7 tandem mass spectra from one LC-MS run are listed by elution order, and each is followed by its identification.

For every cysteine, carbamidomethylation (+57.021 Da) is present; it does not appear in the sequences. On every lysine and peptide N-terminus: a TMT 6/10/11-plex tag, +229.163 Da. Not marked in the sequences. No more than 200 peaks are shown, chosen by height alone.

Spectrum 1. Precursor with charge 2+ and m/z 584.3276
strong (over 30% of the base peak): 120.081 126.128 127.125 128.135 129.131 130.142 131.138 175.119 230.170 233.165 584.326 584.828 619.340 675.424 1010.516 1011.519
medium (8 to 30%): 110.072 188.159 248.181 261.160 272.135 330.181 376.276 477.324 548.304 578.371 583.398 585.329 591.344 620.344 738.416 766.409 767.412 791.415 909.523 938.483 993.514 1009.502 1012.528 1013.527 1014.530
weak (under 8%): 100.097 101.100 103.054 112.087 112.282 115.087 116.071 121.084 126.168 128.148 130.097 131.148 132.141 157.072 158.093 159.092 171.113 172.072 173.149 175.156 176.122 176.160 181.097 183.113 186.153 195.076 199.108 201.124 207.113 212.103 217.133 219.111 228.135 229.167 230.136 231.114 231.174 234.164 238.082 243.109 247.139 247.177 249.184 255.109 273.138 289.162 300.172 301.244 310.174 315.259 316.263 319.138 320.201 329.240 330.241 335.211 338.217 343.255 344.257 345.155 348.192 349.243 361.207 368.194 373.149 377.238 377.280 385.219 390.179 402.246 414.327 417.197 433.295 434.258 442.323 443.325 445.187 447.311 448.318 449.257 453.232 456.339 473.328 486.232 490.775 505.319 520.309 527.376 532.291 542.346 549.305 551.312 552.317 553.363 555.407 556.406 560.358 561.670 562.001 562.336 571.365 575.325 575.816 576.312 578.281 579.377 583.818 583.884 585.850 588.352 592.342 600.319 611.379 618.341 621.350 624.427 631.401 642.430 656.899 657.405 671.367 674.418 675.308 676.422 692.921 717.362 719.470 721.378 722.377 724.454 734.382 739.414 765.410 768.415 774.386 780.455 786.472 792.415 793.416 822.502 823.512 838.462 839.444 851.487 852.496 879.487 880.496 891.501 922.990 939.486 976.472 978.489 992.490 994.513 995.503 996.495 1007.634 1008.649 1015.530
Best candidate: FGNAFLNR
Conf.: 0.99
Mods: only the fixed ones; Mass error: +0.6 ppm; Matched intensity: 62%
Peak labels: 131.14 = tag reporter, 126.13 = tag reporter, 127.13 = tag reporter, 128.14 = tag reporter, 130.14 = tag reporter, 230.17 = cleaved tag, 120.08 = Imm-F, 129.13 = tag reporter, 584.33 = p++, 584.83 = p++ iso1, 619.34 = b4, 175.12 = y1, 766.41 = b5, 548.30 = b3, 585.33 = p++ iso2, 620.34 = b4 iso1, 591.34 = a4, 791.42 = y7, 767.41 = b5 iso1, 738.42 = a5, 272.14 = y2-NH3, 158.09 = y1-NH3, 231.17 = cleaved tag iso1, 377.24 = b1, 575.82 = p-NH3++, 112.09 = Imm-R-NH3, 549.31 = b3 iso1, 349.24 = a1, 879.49 = b6, 132.14 = tag reporter iso1, 434.26 = b2, 739.41 = a5 iso1, 792.42 = y7 iso1, 121.08 = Imm-F iso1, 576.31 = p-NH3++ iso1, 592.34 = a4 iso1, 385.22 = y3-NH3, 243.11 = int. GNA, 289.16 = y2, 390.18 = int. GNAF, 520.31 = a3, 768.42 = b5 iso2, 621.35 = b4 iso2, 717.36 = y6-NH3, 402.25 = y3, 131.15 = tag reporter, 575.33 = p-H2O++, 880.50 = b6 iso1, 532.29 = y4-NH3, 273.14 = y2-NH3 iso1, 774.39 = y7-NH3, 793.42 = y7 iso2, 176.12 = y1 iso1

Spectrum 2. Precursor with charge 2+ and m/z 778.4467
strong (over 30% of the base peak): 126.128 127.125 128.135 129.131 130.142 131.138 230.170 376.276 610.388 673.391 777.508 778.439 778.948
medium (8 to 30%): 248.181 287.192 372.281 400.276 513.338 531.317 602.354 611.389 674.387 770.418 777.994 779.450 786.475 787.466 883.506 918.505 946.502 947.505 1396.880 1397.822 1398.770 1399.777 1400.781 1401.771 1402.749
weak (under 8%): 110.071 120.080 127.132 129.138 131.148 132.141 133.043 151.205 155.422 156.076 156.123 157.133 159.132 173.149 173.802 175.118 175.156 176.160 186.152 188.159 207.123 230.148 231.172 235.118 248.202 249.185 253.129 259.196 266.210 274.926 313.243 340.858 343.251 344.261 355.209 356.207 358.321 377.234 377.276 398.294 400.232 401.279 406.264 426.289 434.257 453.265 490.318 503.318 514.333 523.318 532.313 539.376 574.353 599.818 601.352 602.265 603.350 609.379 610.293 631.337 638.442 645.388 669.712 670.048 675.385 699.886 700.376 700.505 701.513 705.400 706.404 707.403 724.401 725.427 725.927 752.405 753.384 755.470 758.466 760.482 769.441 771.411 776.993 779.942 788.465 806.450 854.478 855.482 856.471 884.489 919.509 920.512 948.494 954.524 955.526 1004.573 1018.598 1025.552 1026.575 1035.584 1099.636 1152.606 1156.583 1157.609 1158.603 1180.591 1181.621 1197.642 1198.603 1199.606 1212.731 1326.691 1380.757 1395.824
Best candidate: GLMAALCPHK
Conf.: 0.99
Mods: only the fixed ones; Mass error: +0.5 ppm; Matched intensity: 61%; Protein's organism: Homo sapiens
Peak labels: 131.14 = tag reporter, 129.13 = tag reporter, 126.13 = tag reporter, 127.13 = tag reporter, 128.14 = tag reporter, 230.17 = cleaved tag, 130.14 = tag reporter, 610.39 = y3, 376.28 = y1, 673.39 = b5, 602.35 = b4, 786.48 = b6, 946.50 = b7, 531.32 = b3, 400.28 = b2, 287.19 = b1, 770.42 = y4, 513.34 = y2, 611.39 = y3 iso1, 918.51 = a7, 372.28 = a2, 883.51 = y5, 947.51 = b7 iso1, 1025.55 = b8-H2O, 919.51 = a7 iso1, 231.17 = cleaved tag iso1, 110.07 = Imm-H, 132.14 = tag reporter iso1, 377.28 = y1 iso1, 503.32 = a3, 133.04 = Imm-C(cam), 207.12 = int. PH-CO, 127.13 = tag reporter, 235.12 = int. PH, 769.44 = p-H2O++, 259.20 = a1, 131.15 = tag reporter, 920.51 = a7 iso2, 752.41 = y4-H2O, 129.14 = tag reporter, 401.28 = b2 iso1

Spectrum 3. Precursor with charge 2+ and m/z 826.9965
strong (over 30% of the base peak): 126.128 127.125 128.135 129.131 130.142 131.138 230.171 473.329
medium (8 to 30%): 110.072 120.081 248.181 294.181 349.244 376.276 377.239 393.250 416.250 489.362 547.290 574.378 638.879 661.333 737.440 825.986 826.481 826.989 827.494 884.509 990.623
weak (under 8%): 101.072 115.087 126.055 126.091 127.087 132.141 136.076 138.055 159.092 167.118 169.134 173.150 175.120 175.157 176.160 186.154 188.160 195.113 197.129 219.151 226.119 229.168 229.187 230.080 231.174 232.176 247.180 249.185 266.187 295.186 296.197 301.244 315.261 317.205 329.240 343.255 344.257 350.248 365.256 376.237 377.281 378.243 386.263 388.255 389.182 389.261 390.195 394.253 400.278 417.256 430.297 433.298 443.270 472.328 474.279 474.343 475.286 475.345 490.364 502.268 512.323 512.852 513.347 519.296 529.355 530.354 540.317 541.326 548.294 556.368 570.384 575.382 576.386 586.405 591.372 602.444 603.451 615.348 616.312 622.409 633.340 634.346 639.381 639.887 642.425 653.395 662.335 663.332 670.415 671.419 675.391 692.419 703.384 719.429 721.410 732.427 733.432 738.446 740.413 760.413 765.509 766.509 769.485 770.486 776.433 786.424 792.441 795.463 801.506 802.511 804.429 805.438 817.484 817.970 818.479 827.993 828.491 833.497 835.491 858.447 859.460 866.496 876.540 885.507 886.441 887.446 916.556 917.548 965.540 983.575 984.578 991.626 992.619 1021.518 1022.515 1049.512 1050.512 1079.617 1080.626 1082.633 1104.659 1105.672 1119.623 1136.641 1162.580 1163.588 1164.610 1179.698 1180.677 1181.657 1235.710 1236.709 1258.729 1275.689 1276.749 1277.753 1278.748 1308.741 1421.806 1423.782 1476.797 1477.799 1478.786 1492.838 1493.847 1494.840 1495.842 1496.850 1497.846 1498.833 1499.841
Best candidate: FPPVVFYTPK
Conf.: 0.99
Mods: only the fixed ones; Mass error: +2.5 ppm; Matched intensity: 65%; Protein's organism: Homo sapiens
Peak labels: 230.17 = cleaved tag, 127.13 = tag reporter, 129.13 = tag reporter, 131.14 = tag reporter, 128.14 = tag reporter, 126.13 = tag reporter, 130.14 = tag reporter, 473.33 = y2, 376.28 = y1, 377.24 = b1, 826.99 = p++, 349.24 = a1, 574.38 = y3, 638.88 = y9++, 393.25 = int. PPVV, 827.49 = p++ iso1, 294.18 = int. PPV, 120.08 = Imm-F, 884.51 = y5, 737.44 = y4, 231.17 = cleaved tag iso1, 1276.75 = y9, 639.38 = y9++ iso1, 540.32 = int. PPVVF, 983.58 = y6, 1277.75 = y9 iso1, 670.42 = b4, 885.51 = y5 iso1, 136.08 = Imm-Y, 769.49 = b5, 296.20 = int. PVV, 377.28 = y1 iso1, 827.99 = p++ iso2, 350.25 = a1 iso1, 575.38 = y3 iso1, 378.24 = b1 iso1, 703.38 = int. PPVVFY, 738.45 = y4 iso1, 916.56 = b6, 132.14 = tag reporter iso1, 984.58 = y6 iso1, 1179.70 = y8, 639.89 = y9++ iso2, 556.37 = y3-H2O, 671.42 = b4 iso1, 394.25 = int. PPVV iso1, 1082.63 = y7, 770.49 = b5 iso1, 295.19 = int. PPV iso1, 576.39 = y3 iso2, 719.43 = y4-H2O, 1278.75 = y9 iso2, 828.49 = p++ iso3, 1079.62 = b7, 232.18 = cleaved tag iso2, 1258.73 = y9-H2O, 866.50 = y5-H2O

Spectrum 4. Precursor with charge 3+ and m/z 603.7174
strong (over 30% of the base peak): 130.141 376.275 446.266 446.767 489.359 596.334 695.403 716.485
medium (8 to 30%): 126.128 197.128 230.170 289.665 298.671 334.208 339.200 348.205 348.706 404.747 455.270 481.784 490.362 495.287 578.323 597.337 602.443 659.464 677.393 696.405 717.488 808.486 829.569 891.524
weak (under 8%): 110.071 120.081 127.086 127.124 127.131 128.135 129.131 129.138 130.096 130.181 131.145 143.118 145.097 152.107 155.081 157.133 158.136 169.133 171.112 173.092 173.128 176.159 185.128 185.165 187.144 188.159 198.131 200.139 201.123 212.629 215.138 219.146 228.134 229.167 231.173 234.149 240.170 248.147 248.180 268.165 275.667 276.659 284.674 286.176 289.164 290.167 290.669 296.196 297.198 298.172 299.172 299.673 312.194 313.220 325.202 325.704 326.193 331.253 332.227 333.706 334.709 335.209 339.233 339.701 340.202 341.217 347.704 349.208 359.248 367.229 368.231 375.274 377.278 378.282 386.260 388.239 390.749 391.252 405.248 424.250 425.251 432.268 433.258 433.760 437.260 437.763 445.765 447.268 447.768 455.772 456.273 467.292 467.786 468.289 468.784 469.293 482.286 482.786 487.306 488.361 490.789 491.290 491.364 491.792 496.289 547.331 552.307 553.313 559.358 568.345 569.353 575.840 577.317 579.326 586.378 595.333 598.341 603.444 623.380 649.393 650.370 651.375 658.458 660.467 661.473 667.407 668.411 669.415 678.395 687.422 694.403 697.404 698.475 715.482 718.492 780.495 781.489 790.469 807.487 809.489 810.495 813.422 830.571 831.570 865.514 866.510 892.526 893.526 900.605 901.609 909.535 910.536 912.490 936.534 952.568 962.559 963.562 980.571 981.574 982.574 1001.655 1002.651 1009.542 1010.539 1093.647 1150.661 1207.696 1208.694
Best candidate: HGATVLTALGGILK
Conf.: 0.99
Mods: only the fixed ones; Mass error: +0.8 ppm; Matched intensity: 86%; Protein's organism: Homo sapiens
Peak labels: 130.14 = tag reporter, 446.27 = b7-H2O++, 716.49 = y5, 489.36 = y2, 376.28 = y1, 695.40 = b5, 596.33 = b4, 446.77 = b7-H2O++ iso1, 659.46 = y4, 348.21 = b5++, 298.67 = b4++, 289.67 = b4-H2O++, 717.49 = y5 iso1, 339.20 = b5-H2O++, 230.17 = cleaved tag, 126.13 = tag reporter, 578.32 = b4-H2O, 808.49 = b6, 696.41 = b5 iso1, 495.29 = b3, 490.36 = y2 iso1, 481.78 = b8-H2O++, 829.57 = y6, 455.27 = b7++, 891.52 = b7-H2O, 597.34 = b4 iso1, 404.75 = b6++, 677.39 = b5-H2O, 197.13 = int. LT-H2O, 348.71 = b5++ iso1, 377.28 = y1 iso1, 667.41 = a5, 660.47 = y4 iso1, 367.23 = b1, 339.70 = b5-H2O++ iso1, 447.27 = b7-H2O++ iso2, 980.57 = b8, 299.17 = int. ALGG, 228.13 = int. LGG, 482.29 = b8-H2O++ iso1, 809.49 = b6 iso1, 909.54 = b7, 455.77 = b7++ iso1, 830.57 = y6 iso1, 579.33 = b4-H2O iso1, 290.17 = b4-H2O++ iso1, 962.56 = b8-H2O, 424.25 = b2, 490.79 = b8++, 892.53 = b7-H2O iso1, 248.15 = b3++, 405.25 = b6++ iso1, 718.49 = y5 iso2, 981.57 = b8 iso1, 678.40 = b5-H2O iso1, 496.29 = b3 iso1, 131.15 = tag reporter, 215.14 = int. LT, 900.61 = y7, 143.12 = int. LG-CO, 173.09 = int. AT, 171.11 = int. LG, 157.13 = int. AL-CO, 963.56 = b8-H2O iso1, 127.12 = tag reporter, 129.13 = tag reporter, 129.14 = tag reporter, 697.40 = b5 iso2, 268.17 = int. LTA-H2O, 910.54 = b7 iso1, 668.41 = a5 iso1, 1207.70 = b11, 491.29 = b8++ iso1, 467.29 = a3, 145.10 = int. AT-CO, 780.50 = a6, 1001.66 = y8, 231.17 = cleaved tag iso1, 491.36 = y2 iso2, 286.18 = int. LTA, 598.34 = b4 iso2, 456.27 = b7++ iso2, 173.13 = int. TV-CO, 482.79 = b8-H2O++ iso2, 575.84 = b10++, 901.61 = y7 iso1, 810.50 = b6 iso2, 128.14 = tag reporter, 339.23 = a1, 368.23 = b1 iso1, 185.13 = int. AL, 201.12 = int. TV, 661.47 = y4 iso2, 547.33 = b9++, 341.22 = int. LGGI, 1208.69 = b11 iso1, 155.08 = int. AT-H2O, 212.63 = b2++, 349.21 = b5++ iso2, 831.57 = y6 iso2, 359.25 = y1-NH3, 1002.65 = y8 iso1, 290.67 = b4-H2O++ iso2, 893.53 = b7-H2O iso2, 491.79 = b8++ iso2, 447.77 = b7-H2O++ iso3, 198.13 = int. LT-H2O iso1, 340.20 = b5-H2O++ iso2, 110.07 = Imm-H, 187.14 = int. LT-CO, 425.25 = b2 iso1, 982.57 = b8 iso2, 378.28 = y1 iso2, 127.13 = tag reporter, 790.47 = b6-H2O, 1093.65 = b9
Apparently also in the isolation window: ASVVTLPVYLNFTR (3+), giving 388.24 = b2, 487.31 = b3, 586.38 = b4, 687.42 = b5, 813.42 = y6, 912.49 = y7, 1009.54 = y8

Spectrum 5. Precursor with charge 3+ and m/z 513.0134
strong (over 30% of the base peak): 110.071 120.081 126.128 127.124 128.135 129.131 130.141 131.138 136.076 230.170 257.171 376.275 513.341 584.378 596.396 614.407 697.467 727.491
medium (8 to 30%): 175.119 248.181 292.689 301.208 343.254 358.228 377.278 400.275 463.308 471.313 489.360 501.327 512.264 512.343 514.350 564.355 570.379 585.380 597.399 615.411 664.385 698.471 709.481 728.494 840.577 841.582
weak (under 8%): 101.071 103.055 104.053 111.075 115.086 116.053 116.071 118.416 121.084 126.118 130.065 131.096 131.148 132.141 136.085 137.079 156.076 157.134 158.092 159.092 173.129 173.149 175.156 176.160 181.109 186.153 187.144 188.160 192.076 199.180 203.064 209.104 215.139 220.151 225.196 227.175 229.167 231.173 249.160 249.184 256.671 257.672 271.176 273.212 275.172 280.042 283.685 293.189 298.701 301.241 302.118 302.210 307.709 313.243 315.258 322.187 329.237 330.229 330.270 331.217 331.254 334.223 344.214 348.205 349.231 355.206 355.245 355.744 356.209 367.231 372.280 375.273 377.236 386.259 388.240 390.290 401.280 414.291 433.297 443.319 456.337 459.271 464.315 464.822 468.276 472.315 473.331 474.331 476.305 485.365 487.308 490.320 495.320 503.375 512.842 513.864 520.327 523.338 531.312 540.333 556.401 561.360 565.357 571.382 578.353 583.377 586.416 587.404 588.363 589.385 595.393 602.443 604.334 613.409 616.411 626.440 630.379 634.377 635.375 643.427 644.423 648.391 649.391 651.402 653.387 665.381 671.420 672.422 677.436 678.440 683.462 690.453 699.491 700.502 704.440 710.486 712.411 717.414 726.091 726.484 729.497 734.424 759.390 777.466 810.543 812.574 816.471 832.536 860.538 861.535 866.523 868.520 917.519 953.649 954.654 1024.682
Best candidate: AVLTILLAHK
Conf.: 0.99
Mods: only the fixed ones; Mass error: +1.0 ppm; Matched intensity: 61%; Protein's organism: Homo sapiens
Peak labels: 376.28 = y1, 614.41 = b4, 230.17 = cleaved tag, 131.14 = tag reporter, 128.14 = tag reporter, 130.14 = tag reporter, 129.13 = tag reporter, 126.13 = tag reporter, 127.12 = tag reporter, 727.49 = b5, 110.07 = Imm-H, 257.17 = y2++, 596.40 = b4-H2O, 840.58 = b6, 615.41 = b4 iso1, 400.28 = b2, 709.48 = b5-H2O, 728.49 = b5 iso1, 377.28 = y1 iso1, 301.21 = b1, 597.40 = b4-H2O iso1, 841.58 = b6 iso1, 292.69 = y3++, 710.49 = b5-H2O iso1, 699.49 = a5, 257.67 = y2++ iso1, 231.17 = cleaved tag iso1, 810.54 = y5, 586.42 = a4, 209.10 = int. AH, 372.28 = a2, 401.28 = b2 iso1, 199.18 = int. IL-CO, 616.41 = b4 iso2, 273.21 = a1, 495.32 = y2-H2O, 349.23 = y4++, 132.14 = tag reporter iso1, 729.50 = b5 iso2, 485.37 = a3, 111.08 = Imm-H iso1, 187.14 = int. LT-CO, 181.11 = int. AH-CO, 322.19 = int. LAH, 126.12 = tag reporter, 131.15 = tag reporter, 812.57 = a6, 293.19 = y3++ iso1, 227.18 = int. IL, 302.21 = b1 iso1, 215.14 = int. LT

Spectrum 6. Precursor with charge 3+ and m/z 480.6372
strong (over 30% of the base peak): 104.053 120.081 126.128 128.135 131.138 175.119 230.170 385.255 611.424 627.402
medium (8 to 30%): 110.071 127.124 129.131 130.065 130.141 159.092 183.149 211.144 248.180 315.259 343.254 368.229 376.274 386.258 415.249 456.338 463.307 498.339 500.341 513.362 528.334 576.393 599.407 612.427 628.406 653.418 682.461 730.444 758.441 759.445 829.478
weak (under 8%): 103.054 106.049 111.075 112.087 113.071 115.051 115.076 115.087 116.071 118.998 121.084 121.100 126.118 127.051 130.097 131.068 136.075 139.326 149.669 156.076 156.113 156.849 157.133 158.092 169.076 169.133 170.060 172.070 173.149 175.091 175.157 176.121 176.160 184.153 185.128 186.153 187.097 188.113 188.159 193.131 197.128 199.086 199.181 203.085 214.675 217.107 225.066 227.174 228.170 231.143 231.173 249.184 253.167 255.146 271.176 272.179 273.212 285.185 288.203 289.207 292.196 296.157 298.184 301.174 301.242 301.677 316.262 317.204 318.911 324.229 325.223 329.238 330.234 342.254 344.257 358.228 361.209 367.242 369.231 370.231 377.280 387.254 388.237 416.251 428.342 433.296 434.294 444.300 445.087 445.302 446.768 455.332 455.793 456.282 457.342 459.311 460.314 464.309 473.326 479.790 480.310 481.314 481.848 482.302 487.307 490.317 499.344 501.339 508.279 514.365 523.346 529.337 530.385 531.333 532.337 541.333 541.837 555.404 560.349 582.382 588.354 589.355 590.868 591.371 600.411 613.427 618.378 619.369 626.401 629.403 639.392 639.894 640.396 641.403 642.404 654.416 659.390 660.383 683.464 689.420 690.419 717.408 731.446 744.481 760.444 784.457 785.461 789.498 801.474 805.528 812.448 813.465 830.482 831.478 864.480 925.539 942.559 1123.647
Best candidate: LIGNMALLPIR
Conf.: 0.99
Mods: only the fixed ones; Mass error: +0.1 ppm; Matched intensity: 68%; Protein's organism: Homo sapiens
Peak labels: 627.40 = b4, 385.26 = y3, 611.42 = y5, 104.05 = Imm-M, 126.13 = tag reporter, 175.12 = y1, 230.17 = cleaved tag, 131.14 = tag reporter, 128.14 = tag reporter, 343.25 = b1, 498.34 = y4, 127.12 = tag reporter, 129.13 = tag reporter, 628.41 = b4 iso1, 130.14 = tag reporter, 368.23 = y3-NH3, 758.44 = b5, 513.36 = b3, 456.34 = b2, 183.15 = int. LP-CO, 599.41 = a4, 682.46 = y6, 829.48 = b6, 612.43 = y5 iso1, 211.14 = int. LP, 315.26 = a1, 730.44 = a5, 759.45 = b5 iso1, 386.26 = y3 iso1, 271.18 = y2-NH3, 499.34 = y4 iso1, 158.09 = y1-NH3, 830.48 = b6 iso1, 683.46 = y6 iso1, 199.18 = int. LL-CO, 344.26 = b1 iso1, 514.37 = b3 iso1, 600.41 = a4 iso1, 812.45 = b6-NH3, 369.23 = y3-NH3 iso1, 288.20 = y2, 731.45 = a5 iso1, 157.13 = int. AL-CO, 231.17 = cleaved tag iso1, 367.24 = y3-H2O, 457.34 = b2 iso1, 760.44 = b5 iso2, 185.13 = int. AL, 613.43 = y5 iso2, 112.09 = Imm-R-NH3, 227.17 = int. LL, 193.13 = y3++, 172.07 = int. GN, 289.21 = y2 iso1, 176.12 = y1 iso1, 126.12 = tag reporter, 942.56 = b7, 925.54 = b7-NH3, 203.09 = int. MA, 428.34 = a2, 272.18 = y2-NH3 iso1, 324.23 = int. LLP, 316.26 = a1 iso1, 184.15 = int. LP-CO iso1, 370.23 = y3-NH3 iso2, 175.09 = int. MA-CO

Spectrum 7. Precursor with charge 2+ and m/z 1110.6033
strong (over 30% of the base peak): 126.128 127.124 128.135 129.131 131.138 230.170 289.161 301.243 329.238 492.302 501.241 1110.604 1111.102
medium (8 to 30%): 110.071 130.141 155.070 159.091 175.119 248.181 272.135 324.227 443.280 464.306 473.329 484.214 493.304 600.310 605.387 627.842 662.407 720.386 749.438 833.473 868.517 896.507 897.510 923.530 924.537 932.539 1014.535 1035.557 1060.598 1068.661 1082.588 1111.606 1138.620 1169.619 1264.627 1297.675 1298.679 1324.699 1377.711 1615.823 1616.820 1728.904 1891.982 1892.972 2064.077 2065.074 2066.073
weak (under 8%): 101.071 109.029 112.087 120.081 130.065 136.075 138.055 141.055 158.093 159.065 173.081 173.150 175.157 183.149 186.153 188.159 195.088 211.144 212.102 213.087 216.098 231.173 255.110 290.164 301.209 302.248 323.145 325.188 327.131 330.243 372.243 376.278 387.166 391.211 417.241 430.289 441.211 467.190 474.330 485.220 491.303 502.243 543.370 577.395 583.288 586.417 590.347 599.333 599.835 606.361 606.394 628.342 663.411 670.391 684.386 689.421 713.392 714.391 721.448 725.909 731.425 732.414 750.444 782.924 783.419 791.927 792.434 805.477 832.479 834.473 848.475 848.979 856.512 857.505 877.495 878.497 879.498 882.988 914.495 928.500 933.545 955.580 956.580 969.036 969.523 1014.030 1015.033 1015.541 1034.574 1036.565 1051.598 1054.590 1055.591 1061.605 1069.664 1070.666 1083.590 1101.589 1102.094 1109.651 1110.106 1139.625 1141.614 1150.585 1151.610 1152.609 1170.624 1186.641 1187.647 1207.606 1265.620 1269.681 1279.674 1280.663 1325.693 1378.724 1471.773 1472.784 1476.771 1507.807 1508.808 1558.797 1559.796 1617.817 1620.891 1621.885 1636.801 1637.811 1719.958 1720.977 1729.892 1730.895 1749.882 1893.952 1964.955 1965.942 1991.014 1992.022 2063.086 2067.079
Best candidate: VYIGSFWSQPLLVPDNR
Conf.: 0.99
Mods: only the fixed ones; Mass error: -1.0 ppm; Matched intensity: 70%; Protein's organism: Homo sapiens
Peak labels: 289.16 = y2, 230.17 = cleaved tag, 329.24 = b1, 492.30 = b2, 127.12 = tag reporter, 126.13 = tag reporter, 1110.60 = p++, 128.14 = tag reporter, 501.24 = y4, 1111.10 = p++ iso1, 129.13 = tag reporter, 301.24 = a1, 131.14 = tag reporter, 923.53 = y8, 130.14 = tag reporter, 605.39 = b3, 896.51 = b6, 1615.82 = y14, 749.44 = b5, 1297.68 = b9, 175.12 = y1, 1111.61 = p++ iso2, 272.14 = y2-NH3, 1616.82 = y14 iso1, 662.41 = b4, 1891.98 = y16, 484.21 = y4-NH3, 1892.97 = y16 iso1, 1138.62 = y10, 600.31 = y5, 1082.59 = b7, 1298.68 = b9 iso1, 1728.90 = y15, 1169.62 = b8, 1324.70 = y11, 464.31 = a2, 493.30 = b2 iso1, 868.52 = a6, 1377.71 = b10-NH3, 159.09 = Imm-W, 924.54 = y8 iso1, 324.23 = int. PLL, 897.51 = b6 iso1, 577.40 = a3, 1325.69 = y11 iso1, 1279.67 = b9-H2O, 290.16 = y2 iso1, 713.39 = y6, 211.14 = int. PL, 1170.62 = b8 iso1, 1139.63 = y10 iso1, 1719.96 = b13, 502.24 = y4 iso1, 1083.59 = b7 iso1, 878.50 = b6-H2O, 721.45 = a5, 1054.59 = a7, 1471.77 = y12, 1558.80 = y13, 1051.60 = y9, 1378.72 = b10-NH3 iso1, 330.24 = b1 iso1, 1507.81 = b11, 183.15 = int. PL-CO, 750.44 = b5 iso1, 101.07 = Imm-Q, 1620.89 = b12, 120.08 = Imm-F, 136.08 = Imm-Y, 1559.80 = y13 iso1, 1102.09 = p-NH3++, 731.43 = b5-H2O, 1151.61 = b8-H2O, 231.17 = cleaved tag iso1, 1269.68 = a9, 606.39 = b3 iso1, 663.41 = b4 iso1, 213.09 = int. PD, 1472.78 = y12 iso1, 1621.89 = b12 iso1, 112.09 = Imm-R-NH3, 485.22 = y4-NH3 iso1, 879.50 = b6-H2O iso1, 158.09 = y1-NH3, 1617.82 = y14 iso2, 1508.81 = b11 iso1, 583.29 = y5-NH3, 387.17 = y3-NH3, 302.25 = a1 iso1, 1101.59 = p-H2O++, 1152.61 = b8-H2O iso1, 714.39 = y6 iso1, 216.10 = int. SQ, 327.13 = int. PDN, 1055.59 = a7 iso1

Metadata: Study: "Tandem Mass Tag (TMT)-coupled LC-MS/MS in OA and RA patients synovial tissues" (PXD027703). Species of origin: Homo sapiens. Conditions of this sample: run type: fraction series; material: synovial tissue; mixed groups: rheumatoid arthritis pools and osteoarthritis pools; extract: high pH reversed-phase peptide fraction. The digest was prepared with trypsin. Instrument: Q Exactive, HCD.